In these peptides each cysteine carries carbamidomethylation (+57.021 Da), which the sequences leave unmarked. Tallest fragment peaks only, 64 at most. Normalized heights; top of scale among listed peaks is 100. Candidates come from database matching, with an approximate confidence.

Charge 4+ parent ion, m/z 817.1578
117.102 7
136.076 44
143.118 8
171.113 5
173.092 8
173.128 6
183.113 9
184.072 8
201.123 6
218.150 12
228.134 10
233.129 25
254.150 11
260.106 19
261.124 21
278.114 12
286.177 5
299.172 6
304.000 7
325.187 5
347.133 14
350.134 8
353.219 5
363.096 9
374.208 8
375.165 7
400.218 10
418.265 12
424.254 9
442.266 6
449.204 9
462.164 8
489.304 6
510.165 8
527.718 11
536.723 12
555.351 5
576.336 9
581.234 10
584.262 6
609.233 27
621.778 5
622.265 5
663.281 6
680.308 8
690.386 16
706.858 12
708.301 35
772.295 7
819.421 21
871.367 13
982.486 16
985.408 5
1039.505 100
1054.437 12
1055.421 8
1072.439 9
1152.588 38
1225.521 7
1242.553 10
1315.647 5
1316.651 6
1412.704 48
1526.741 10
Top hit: VCSDFVYNSIGIVTALNPYIGYENSASIAK
How sure: 99%
Modified residues: only the fixed ones
Explained intensity: 82%
Protein: Aspartate ammonia-lyase (aspA, A0AAI8QH55)
Residues: 397-426
Protein's organism: Helicobacter cinaedi
Residues whose order the peaks leave open: V1-C2, S3-D4, I10-G11, I12-L16, E23-N24, S27-I28, A29-K30
Labelled peaks:
mz,ion
218.150,y2
418.265,y4
489.304,y5
576.336,y6
819.421,y8
982.486,y9
1039.505,y10
1152.588,y11
1315.647,y12
1412.704,y13
706.858,y13++
1526.741,y14
260.106,b2
462.164,b4
609.233,b5
708.301,b6
871.367,b7
985.408,b8
1072.439,b9
1242.553,b11
201.123,y2-NH3
1054.437,b9-H2O
1055.421,b9-NH3
1225.521,b11-NH3
581.234,a5
680.308,a6
143.118,int IG-CO
171.113,int IG
173.092,int TA
228.134,int LN
233.129,int PY-CO
261.124,int PY
278.114,int YN
286.177,int TAL
299.172,int ALN
325.187,int LNP
350.134,int SDF
363.096,int CSD
374.208,int PYI
375.165,int NPY
400.218,int TALN
449.204,int SDFV
510.165,int CSDF
136.076,imm(Y)
1316.651,y12 13C

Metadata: The analysed material came from Helicobacter cinaedi CCUG 18818 = ATCC BAA-847. The sample: strain: ATCC BAA-847. Digestion enzyme: trypsin. What were the spectra measured on? Q Exactive HF.